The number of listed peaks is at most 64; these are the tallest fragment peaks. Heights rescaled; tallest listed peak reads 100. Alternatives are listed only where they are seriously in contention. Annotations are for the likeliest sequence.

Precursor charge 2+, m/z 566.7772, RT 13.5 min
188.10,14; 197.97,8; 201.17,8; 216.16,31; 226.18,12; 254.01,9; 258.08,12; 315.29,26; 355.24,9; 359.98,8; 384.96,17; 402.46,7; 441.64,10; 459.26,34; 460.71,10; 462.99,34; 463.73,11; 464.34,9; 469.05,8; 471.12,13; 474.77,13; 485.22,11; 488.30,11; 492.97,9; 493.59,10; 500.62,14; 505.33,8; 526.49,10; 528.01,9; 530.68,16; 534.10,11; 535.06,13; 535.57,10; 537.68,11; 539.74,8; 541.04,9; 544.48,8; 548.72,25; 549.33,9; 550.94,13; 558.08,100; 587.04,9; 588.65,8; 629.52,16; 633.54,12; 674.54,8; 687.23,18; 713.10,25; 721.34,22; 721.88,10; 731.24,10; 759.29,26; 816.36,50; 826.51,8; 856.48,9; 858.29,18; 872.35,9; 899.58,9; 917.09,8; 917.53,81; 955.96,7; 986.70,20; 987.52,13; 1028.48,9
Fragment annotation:
mz,ion
315.29,y(3)
402.46,y(4)
459.26,y(5)
687.23,y(7)
816.36,y(8)
917.53,y(9)
216.16,b(2)
674.54,b(6)
731.24,b(7)
201.17,y(2)-NH3
197.97,b(2)-H2O
188.10,a(2)
558.08,p-H2O++
Top candidate: NTTEEVGSPAK
Estimated probability: 0.99
Calculated mass: 1131.5408 Da
Mass error: -0.8 ppm
Intensity explained: 39%
Cleavages seen: 6 of 10
Precursor neutral mass: 1131.540 Da
Order not fixed by the main ion series: N1-T2, E5-V6, P9-K11

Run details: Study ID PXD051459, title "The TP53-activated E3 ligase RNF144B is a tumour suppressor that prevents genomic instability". The sample derives from Mus musculus. The sample: material: oncogene-expressing (E1A, HRas G12V) mouse embryonic fibroblasts; genotype: control shRNA (Renilla); medium: DMEM with 10% FBS. Protease: trypsin. The instrument was Orbitrap Eclipse, and the fragmentation method was HCD. Expect fragment mass errors of up to 0.5 m/z.